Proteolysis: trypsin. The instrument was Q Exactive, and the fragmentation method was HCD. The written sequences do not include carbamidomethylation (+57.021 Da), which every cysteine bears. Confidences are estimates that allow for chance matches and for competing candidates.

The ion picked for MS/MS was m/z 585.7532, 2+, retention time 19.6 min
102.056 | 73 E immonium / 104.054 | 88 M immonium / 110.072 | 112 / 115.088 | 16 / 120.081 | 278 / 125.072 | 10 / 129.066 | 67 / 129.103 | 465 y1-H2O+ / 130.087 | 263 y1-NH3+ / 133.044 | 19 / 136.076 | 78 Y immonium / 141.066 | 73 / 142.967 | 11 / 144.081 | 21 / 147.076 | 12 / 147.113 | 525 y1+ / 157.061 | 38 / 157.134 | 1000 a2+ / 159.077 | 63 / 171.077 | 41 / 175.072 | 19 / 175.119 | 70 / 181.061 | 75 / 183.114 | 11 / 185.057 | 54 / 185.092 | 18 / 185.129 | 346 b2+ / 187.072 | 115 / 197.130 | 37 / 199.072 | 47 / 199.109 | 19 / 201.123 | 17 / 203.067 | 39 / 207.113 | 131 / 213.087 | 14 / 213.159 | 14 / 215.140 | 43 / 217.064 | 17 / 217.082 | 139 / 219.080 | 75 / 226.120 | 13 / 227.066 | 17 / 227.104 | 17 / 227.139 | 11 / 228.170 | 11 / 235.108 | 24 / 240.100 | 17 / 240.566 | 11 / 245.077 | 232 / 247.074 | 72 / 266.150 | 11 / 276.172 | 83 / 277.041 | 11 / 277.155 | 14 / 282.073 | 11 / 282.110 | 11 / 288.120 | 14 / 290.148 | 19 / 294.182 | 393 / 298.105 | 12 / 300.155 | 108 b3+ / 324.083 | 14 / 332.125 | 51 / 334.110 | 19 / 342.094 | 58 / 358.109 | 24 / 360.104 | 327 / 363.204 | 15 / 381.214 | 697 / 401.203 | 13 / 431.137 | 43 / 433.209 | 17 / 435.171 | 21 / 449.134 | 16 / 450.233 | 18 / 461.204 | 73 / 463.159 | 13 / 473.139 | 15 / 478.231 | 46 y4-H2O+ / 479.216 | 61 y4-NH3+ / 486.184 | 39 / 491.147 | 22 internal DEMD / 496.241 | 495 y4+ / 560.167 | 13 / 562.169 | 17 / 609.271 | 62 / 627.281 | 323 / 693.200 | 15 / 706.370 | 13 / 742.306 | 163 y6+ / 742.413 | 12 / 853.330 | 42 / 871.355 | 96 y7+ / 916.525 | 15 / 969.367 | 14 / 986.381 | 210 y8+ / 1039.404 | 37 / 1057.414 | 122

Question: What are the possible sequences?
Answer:
#1 ALDEMDYEGK (prob. 90%)

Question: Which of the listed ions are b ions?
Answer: b2 and b3.

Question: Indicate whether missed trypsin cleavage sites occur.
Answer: No missed cleavages.

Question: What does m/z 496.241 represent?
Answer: m/z 496.241 is identified as y4+, representing the last 4 residues (YEGK), charge 1+.

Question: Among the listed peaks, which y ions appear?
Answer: y1, y4, y6, y7 and y8.